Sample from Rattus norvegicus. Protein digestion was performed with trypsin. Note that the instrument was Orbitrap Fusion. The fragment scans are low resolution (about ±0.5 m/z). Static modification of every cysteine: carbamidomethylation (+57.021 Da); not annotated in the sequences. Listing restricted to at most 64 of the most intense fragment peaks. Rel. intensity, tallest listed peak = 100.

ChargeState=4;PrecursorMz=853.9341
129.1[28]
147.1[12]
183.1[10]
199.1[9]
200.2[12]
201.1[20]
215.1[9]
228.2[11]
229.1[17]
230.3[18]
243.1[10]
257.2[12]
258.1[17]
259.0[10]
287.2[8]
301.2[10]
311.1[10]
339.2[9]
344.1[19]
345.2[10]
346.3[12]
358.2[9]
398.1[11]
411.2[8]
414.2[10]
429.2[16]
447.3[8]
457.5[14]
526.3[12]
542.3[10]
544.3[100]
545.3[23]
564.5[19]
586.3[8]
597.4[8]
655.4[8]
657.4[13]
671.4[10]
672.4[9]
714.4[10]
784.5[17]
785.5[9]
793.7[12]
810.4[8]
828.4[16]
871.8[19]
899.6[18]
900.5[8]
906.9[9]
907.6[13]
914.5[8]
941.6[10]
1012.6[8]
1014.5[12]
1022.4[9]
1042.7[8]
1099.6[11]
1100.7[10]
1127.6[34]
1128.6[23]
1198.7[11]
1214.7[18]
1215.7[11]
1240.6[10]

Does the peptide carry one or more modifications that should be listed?
No.

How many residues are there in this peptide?
It contains 31 residues.

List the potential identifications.
IDDLEKNIADLMTQAGVEELDAENKIPTAQK
Estimated confidence: 99%
Alternative assignments: -

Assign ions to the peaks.
* 544.3 = y5
* 1127.6 = b10
* 129.1 = y1-H2O
* 545.3 = y5 iso1
* 1128.6 = b10 iso1
* 201.1 = a2
* 344.1 = b3
* 871.8 = y16^2+
* 564.5 = b10^2+
* 899.6 = y8
* 1214.7 = y11
* 229.1 = b2
* 828.4 = b7
* 657.4 = y6
* 257.2 = y2-H2O
* 526.3 = y5-H2O
* 147.1 = y1
* 346.3 = y3
* 1099.6 = y10
* 1215.7 = y11 iso1
* 714.4 = b6
* 1240.6 = b11
* 941.6 = b8
* 1100.7 = y10 iso1
* 906.9 = y17^2+
* 586.3 = b5
* 810.4 = b7-H2O
* 447.3 = y4
* 900.5 = y8 iso1
* 914.5 = b17^2+
* 1012.6 = b9

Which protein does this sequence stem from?
Heat shock factor-binding protein 1 (Hsbp1, Q8K3X8), residues 45 to 75.

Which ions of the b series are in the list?
b2, b3, b5, b6, b7, b8, b9, b10, b11 and b17.